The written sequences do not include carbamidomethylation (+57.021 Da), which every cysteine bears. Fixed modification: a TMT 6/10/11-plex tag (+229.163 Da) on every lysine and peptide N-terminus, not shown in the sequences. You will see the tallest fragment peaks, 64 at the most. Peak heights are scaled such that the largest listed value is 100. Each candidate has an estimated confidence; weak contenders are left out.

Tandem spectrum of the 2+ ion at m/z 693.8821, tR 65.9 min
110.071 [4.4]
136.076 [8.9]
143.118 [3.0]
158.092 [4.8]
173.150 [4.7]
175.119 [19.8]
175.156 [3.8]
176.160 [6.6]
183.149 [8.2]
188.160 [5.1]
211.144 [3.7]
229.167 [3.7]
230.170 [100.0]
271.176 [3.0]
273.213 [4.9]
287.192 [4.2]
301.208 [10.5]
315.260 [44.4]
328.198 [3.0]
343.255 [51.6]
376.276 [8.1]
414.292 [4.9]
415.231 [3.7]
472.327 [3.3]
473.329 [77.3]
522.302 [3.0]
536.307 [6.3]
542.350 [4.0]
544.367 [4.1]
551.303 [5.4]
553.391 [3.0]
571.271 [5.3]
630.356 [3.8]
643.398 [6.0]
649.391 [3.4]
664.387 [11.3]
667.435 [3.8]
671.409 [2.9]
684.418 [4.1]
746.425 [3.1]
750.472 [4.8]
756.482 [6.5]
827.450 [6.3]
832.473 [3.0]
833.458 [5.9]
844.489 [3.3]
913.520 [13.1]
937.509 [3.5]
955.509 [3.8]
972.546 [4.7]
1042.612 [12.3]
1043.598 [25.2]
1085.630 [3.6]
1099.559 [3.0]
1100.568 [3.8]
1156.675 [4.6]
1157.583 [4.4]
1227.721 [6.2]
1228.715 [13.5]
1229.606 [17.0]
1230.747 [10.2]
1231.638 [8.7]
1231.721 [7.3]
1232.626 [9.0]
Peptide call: GYTLYQSGIR [strong]
Theoretical neutral mass: 1385.7506 Da
Order not shown by the fragments: S7-G8
Annotation:
136.076	immonium Y
158.092	y(1)-NH3+
175.119	y(1)+
230.170	whole tag
271.176	y(2)-NH3+
287.192	b(1)+
328.198	y(3)-NH3+
415.231	y(4)-NH3+
551.303	b(3)+
664.387	b(4)+
827.450	b(5)+
937.509	y(8)+
955.509	b(6)+
1099.559	b(8)+
1100.568	y(9)+

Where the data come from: Organism of origin: Synechococcus elongatus PCC 7942 = FACHB-805. Sample details: strain: PCC 7942; time: dusk; extract: insoluble pellet fraction. The enzyme used for digestion was trypsin. Precursors were fragmented using HCD; instrument: Orbitrap Fusion Lumos.